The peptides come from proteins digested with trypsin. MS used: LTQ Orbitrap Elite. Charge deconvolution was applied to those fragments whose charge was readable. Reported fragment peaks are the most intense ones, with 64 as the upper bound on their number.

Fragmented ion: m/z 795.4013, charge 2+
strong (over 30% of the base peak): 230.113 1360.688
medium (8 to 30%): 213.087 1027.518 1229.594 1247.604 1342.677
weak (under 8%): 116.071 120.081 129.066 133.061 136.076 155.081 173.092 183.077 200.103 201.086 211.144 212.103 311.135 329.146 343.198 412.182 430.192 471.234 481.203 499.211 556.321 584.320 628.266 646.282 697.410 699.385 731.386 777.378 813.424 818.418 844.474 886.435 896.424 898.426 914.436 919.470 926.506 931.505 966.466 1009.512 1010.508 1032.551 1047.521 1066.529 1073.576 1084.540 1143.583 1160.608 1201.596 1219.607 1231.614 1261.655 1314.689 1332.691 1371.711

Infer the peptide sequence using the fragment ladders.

For precursor m/z 795.4013 and charge 2+: neutral mass 1588.788 Da.

The y ladder begins at 19.018 (water plus a proton) and is read from the C-terminus:
y1 133.061: +114.043 = N
y2 230.113: +97.052 = P
y3 343.198: +113.085 = L/I
y 813.424: +470.226 = a gap of unknown composition
y 926.506: +113.082 = L/I
y 1073.576: +147.070 = F
y 1160.608: +87.032 = S
y 1261.655: +101.047 = T
How far from the last y ion to MH+? 328.14 = a gap of unknown composition

Stepping through the b ions from the N-terminus, beginning from a proton (1.007):
b2 201.086: +200.079 = tentatively A + E, order unknown
b3 329.146: +128.060 = Q
b4 430.192: +101.046 = T
b 777.378: +347.186 = a gap of unknown composition
b 914.436: +137.058 = H
b 1027.518: +113.082 = L/I
b 1084.540: +57.022 = G
b 1247.604: +163.064 = Y
b 1360.688: +113.084 = L/I
What is left from the last b ion to MH+ less water: 211.10 = tentatively N + P, order unknown

That gives <gap 200.079>QTSFLHLGYLPN; these steps do not settle the rest. L = Leu or Ile.

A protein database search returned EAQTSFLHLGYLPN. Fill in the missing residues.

EA accounts for the 200.079 gap (calc. 200.080).
Calculated mass 1588.789 Da; observed 1588.788 Da.

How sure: very high
Matched peaks: imm F = 120.08 | y1+ = 133.06 | imm Y = 136.08 | a2+ = 173.09 | b2-H2O+ = 183.08 | internal AQ = 200.10 | b2+ = 201.09 | internal LP = 211.14 | y2-H2O+ = 212.10 | y2-NH3+ = 213.09 | y2+ = 230.11 | b3-H2O+ = 311.14 | b3+ = 329.15 | y3+ = 343.20 | b4-H2O+ = 412.18 | b4+ = 430.19 | internal HLGY = 471.23 | b5-H2O+ = 499.21 | b6-H2O+ = 646.28 | b7+ = 777.38 | y7+ = 813.42 | a8+ = 886.44 | b8-H2O+ = 896.42 | b8+ = 914.44 | y8+ = 926.51 | b9-H2O+ = 1009.51 | b9+ = 1027.52 | b10-H2O+ = 1066.53 | y9+ = 1073.58 | b10+ = 1084.54 | y10-NH3+ = 1143.58 | y10+ = 1160.61 | a11+ = 1219.61 | b11-H2O+ = 1229.59 | b11+ = 1247.60 | y11+ = 1261.66 | a12+ = 1332.69 | b12-H2O+ = 1342.68 | b12+ = 1360.69 | y12-H2O+ = 1371.71